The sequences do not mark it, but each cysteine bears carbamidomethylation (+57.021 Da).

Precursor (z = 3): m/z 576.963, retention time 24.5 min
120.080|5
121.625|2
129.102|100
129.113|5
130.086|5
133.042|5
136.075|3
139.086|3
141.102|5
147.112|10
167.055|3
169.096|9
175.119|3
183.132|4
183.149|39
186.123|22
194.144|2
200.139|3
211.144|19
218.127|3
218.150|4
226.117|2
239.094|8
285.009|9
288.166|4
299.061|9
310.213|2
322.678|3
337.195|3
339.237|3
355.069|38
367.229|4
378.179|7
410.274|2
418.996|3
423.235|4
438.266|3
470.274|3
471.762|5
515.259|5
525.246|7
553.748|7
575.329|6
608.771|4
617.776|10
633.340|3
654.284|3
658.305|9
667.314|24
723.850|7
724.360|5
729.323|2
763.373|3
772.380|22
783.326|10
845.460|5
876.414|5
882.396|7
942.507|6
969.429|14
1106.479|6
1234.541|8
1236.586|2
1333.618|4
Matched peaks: 147.112 [y1] | 218.150 [y2] | 378.179 [y3] | 525.246 [y4] | 654.284 [y5] | 783.326 [y6] | 882.396 [y7] | 969.429 [y8] | 1106.479 [y9] | 553.748 [y9²⁺] | 1234.541 [y11] | 617.776 [y11²⁺] | 1333.618 [y12] | 667.314 [y12²⁺] | 723.850 [y13²⁺] | 772.380 [y14²⁺] | 186.123 [b2] | 129.102 [y1-H2O] | 130.086 [y1-NH3] | 200.139 [y2-H2O] | 608.771 [y11-H2O²⁺] | 658.305 [y12-H2O²⁺] | 763.373 [y14-H2O²⁺] | 169.096 [b2-NH3] | 310.213 [int PIV] | 339.237 [int KPI] | 367.229 [int PIVG] | 438.266 [int PIVGA] | 575.329 [int PIVGAH] | 120.080 [F immonium] | 133.042 [C(cam) immonium]
Possible peptides:
* GKPIVGAHSVEEFCAK (confidence 0.99)
Modified residues: only the fixed ones
Elemental formula: C76H121N21O23S
Monoisotopic mass: 1727.8665 Da
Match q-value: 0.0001
Source protein: 6-phosphogluconate dehydrogenase, decarboxylating (ASPBRDRAFT_70964, A0A1L9V0W5)
Residues: 69-84
Order taken from the database: G1-K2, G6-A7

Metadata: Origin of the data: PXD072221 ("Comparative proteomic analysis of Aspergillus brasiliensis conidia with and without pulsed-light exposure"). This sample is of Aspergillus brasiliensis CBS 101740 origin. Sample details: strain: CBS 101740; material: conidia; treatment: pulsed light; dose: 1.24 J/cm2. Peptides were produced with trypsin as the protease. The peptides were measured on Q Exactive HF.